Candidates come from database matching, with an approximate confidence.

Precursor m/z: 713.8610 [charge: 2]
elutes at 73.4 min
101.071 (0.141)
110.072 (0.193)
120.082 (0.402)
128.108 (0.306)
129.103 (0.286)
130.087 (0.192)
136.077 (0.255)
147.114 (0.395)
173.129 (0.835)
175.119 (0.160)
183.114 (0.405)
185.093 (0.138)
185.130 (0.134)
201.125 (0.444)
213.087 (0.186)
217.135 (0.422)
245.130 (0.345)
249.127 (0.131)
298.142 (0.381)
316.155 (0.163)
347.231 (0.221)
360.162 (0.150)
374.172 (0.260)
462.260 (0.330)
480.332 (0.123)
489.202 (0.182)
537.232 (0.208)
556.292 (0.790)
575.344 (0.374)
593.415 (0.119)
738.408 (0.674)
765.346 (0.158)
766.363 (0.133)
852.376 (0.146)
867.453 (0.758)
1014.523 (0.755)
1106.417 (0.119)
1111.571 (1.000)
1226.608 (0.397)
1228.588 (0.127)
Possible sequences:
#1 VTDPFEYIDSIK - very strong
Modifications: none
Chemical formula: C66H99N13O22
Theoretical neutral mass: 1425.7028 Da
Matched intensity: 84%
Source protein: Putative COX1/OXI3 intron 1 protein (AI1, P03875)
Residues: 746-757
Protein's organism: Saccharomyces cerevisiae
Observed mass: 1425.707 Da
Ion assignments: 120.082 [imm(F)]; 129.103 [y(1)-H2O+]; 130.087 [y(1)-NH3+]; 136.077 [imm(Y)]; 147.114 [y(1)+]; 173.129 [a(2)+]; 183.114 [b(2)-H2O+]; 185.093 [int DP-CO]; 201.125 [b(2)+]; 213.087 [int DP]; 217.135 [int PF-CO]; 245.130 [int PF]; 298.142 [b(3)-H2O+]; 316.155 [b(3)+]; 347.231 [y(3)+]; 374.172 [int PFE]; 462.260 [y(4)+]; 489.202 [int DPFE]; 556.292 [y(9)++]; 575.344 [y(5)+]; 738.408 [y(6)+]; 765.346 [int PFEYID]; 852.376 [b(7)+]; 867.453 [y(7)+]; 1014.523 [y(8)+]; 1111.571 [y(9)+]; 1226.608 [y(10)+]

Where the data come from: Organism(s): Saccharomyces cerevisiae. Recorded for this sample: material: mitochondria; genotype: wild type; method: Orbitrap Exploris 480, DDA positive mode. Proteolysis was carried out with trypsin. These are HCD spectra.